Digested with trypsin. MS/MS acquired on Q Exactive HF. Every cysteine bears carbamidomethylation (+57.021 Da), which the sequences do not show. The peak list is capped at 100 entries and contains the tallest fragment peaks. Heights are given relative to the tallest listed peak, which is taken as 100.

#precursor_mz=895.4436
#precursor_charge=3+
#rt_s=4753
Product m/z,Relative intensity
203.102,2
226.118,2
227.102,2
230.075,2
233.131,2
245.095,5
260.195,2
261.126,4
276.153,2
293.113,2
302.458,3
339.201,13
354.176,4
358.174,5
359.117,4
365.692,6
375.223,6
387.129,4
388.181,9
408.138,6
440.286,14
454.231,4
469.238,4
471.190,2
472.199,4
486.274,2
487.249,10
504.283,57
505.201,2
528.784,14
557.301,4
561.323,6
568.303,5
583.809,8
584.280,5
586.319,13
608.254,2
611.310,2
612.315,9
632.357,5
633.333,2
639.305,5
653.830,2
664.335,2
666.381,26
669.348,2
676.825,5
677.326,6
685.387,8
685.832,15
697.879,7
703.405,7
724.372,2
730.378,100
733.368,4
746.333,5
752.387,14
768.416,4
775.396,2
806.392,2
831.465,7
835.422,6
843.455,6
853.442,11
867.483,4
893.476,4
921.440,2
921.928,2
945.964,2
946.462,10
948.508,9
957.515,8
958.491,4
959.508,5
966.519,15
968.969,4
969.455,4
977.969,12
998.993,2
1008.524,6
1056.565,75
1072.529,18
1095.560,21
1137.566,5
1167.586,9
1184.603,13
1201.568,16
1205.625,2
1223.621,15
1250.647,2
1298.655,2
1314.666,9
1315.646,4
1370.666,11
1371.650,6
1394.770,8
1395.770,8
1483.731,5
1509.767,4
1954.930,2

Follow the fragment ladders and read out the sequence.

Taking the precursor at m/z 895.4436 with its charge of 3+, we get a neutral mass of 2683.309 Da.

y series, C-terminal end first, starting from the mass of water plus a proton (19.018):
y2 260.195: +241.177 = a mass that would fit K + L/I
y4 504.283: +244.088 = a mass that would fit D + E, or M(+15.99) + P
y5 633.333: +129.050 = E
y6 730.378: +97.045 = P
y7 843.455: +113.077 = L/I
y8 957.515: +114.060 = N
y9 1072.529: +115.014 = D
y10 1201.568: +129.039 = E
y11 1314.666: +113.098 = L/I
The whole peptide (MH+) lies 1369.65 above the last y ion, matching unidentified residues

b ions: N-terminus first, starting mass one proton (1.007):
b2 203.102: +202.095 = a mass that would fit A + M, or T + T
b? 639.305: +436.203 = unidentified residues
b? 752.387: +113.082 = L/I
b? 853.442: +101.055 = T
b? 966.519: +113.077 = L/I
b? 1095.560: +129.041 = E
b? 1223.621: +128.061 = Q
b? 1370.666: +147.045 = M(+15.99)
b? 1483.731: +113.065 = L/I
b? 1954.930: +471.199 = unidentified residues

Partial sequence: {202.095}{436.203}LTLEQM(ox)LEDNLPE{244.088}{241.177}. L stands for leucine or isoleucine, which have the same mass.

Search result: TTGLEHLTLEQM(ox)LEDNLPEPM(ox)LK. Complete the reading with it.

TT weighs 202.095, for the gap of 202.095.
GLEH weighs 436.207, for the gap of 436.203.
PM(ox) weighs 244.088, for the gap of 244.088.
LK weighs 241.179, for the gap of 241.177.
The peptide's calculated mass is 2683.308 Da.

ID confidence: confident
Peak assignments:
mz,ion
203.102,b2
227.102,int PE
230.075,int DN
233.131,int M(ox)L-CO
245.095,int PM(ox)
260.195,y2
261.126,int M(ox)L
359.117,int EDN
365.692,y6(2+)
440.286,y4-CH4SO
454.231,int NLPE
471.190,int PEPM(ox)
472.199,int LEDN
486.274,y4-H2O
504.283,y4
611.310,a6
612.315,b11(2+)
633.333,y5
639.305,b6
666.381,y6-CH4SO
676.825,b12-H2O(2+)
677.326,b12-NH3(2+)
685.832,b12(2+)
730.378,y6
733.368,b13-H2O(2+)
752.387,b7
835.422,b8-H2O
843.455,y7
853.442,b8
921.440,b16(2+)
948.508,b9-H2O
957.515,y8
966.519,b9
968.969,b17-H2O(2+)
969.455,b17-NH3(2+)
977.969,b17(2+)
1072.529,y9
1095.560,b10
1137.566,y10-CH4SO
1201.568,y10
1205.625,b11-H2O
1223.621,b11
1314.666,y11
1370.666,b12
1483.731,b13
1954.930,b17